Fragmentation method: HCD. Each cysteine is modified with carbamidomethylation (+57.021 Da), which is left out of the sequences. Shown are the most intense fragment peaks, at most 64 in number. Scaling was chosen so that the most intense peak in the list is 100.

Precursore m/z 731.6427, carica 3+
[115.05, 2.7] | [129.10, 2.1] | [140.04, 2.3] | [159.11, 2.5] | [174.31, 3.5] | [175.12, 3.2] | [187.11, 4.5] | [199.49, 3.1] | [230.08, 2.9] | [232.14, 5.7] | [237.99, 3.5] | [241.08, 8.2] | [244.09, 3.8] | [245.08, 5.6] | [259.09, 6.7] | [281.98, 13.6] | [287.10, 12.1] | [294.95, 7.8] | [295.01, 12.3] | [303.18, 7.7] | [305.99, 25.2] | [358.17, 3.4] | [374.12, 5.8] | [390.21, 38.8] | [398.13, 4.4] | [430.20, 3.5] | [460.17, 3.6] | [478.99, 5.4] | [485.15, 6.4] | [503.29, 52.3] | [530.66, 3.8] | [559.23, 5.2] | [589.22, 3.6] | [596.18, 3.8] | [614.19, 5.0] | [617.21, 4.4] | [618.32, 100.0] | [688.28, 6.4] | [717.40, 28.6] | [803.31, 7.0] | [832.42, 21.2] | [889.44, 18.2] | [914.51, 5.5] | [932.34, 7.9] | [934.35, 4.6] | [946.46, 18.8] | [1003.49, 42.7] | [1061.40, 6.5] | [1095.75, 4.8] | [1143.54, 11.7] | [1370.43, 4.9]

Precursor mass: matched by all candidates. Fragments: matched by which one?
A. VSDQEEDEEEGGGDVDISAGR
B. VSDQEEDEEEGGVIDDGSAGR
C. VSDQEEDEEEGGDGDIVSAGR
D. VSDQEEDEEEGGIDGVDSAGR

Option A.

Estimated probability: 99%
Fragment matches: 175.12 = y1 | 232.14 = y2 | 303.18 = y3 | 390.21 = y4 | 503.29 = y5 | 618.32 = y6 | 717.40 = y7 | 832.42 = y8 | 889.44 = y9 | 946.46 = y10 | 1003.49 = y11 | 187.11 = b2 | 430.20 = b4 | 559.23 = b5 | 688.28 = b6 | 803.31 = b7 | 932.34 = b8 | 1061.40 = b9 | 159.11 = a2 | 115.05 = int. GG | 230.08 = int. GGD | 241.08 = int. EE-H2O | 244.09 = int. DQ | 245.08 = int. ED | 259.09 = int. EE | 287.10 = int. GGGD | 374.12 = int. EED | 460.17 = int. SDQE